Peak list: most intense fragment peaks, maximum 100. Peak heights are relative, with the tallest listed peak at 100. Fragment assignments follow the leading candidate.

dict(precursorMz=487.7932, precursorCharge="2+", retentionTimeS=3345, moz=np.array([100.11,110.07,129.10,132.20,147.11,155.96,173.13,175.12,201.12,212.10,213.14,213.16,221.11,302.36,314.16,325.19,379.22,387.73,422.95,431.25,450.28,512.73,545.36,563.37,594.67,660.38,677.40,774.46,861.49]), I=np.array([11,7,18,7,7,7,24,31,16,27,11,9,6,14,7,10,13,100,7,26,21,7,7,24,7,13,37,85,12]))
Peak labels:
173.13 a2
175.12 y1
201.12 b2
212.10 internal PN
325.19 internal PNI
379.22 y6-17(2+)
387.73 y6(2+)
431.25 y7(2+)
450.28 y3
545.36 y4-18
563.37 y4
660.38 y5-17
677.40 y5
774.46 y6
861.49 y7
Ranking:
- ISPNIFKR (confidence 0.99)
Molecular formula: C45H75N13O11; Calculated monoisotopic mass: 973.5709 Da; Precursor mass error: +1.0 ppm; Bond coverage: 6 of 7; Residues the ladder does not order: F6-K7

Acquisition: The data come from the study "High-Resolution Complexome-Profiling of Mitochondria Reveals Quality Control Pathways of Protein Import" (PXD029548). Sample source (organism): Saccharomyces cerevisiae. The sample: material: isolated mitochondria; extract: digitonin-solubilised protein complexes, blue native gel slice; fraction: gel slice 113. The digest was prepared with trypsin. Note that the instrument was Orbitrap Exploris 480.